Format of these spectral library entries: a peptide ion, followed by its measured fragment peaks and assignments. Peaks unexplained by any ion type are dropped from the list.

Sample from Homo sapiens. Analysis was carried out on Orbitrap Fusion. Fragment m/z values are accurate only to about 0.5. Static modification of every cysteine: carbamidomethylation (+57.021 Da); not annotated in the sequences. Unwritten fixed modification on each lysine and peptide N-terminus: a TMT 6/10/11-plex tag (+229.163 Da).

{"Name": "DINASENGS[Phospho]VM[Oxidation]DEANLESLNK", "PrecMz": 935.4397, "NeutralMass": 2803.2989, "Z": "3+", "mz_values": [376.2, 490.2, 491.3, 572.2, 643.4, 690.4, 691.4, 730.3, 731.3, 819.5, 859.3, 973.4, 1030.4, 1046.4, 1099.4, 1198.5, 1199.4], "intensity_values": [565, 549, 241, 250, 262, 1000, 440, 449, 269, 716, 226, 282, 241, 245, 175, 285, 219], "assignment": ["y1", "y2", "y2 isotope", "b3", "b4", "y4", "y4 isotope", "b5", "b5 isotope", "y5", "b6", "b7 or y15(2+)", "b8", "y7", "b9-H3PO4", "b10-H3PO4", "b10-H3PO4 isotope"]}
ID confidence: high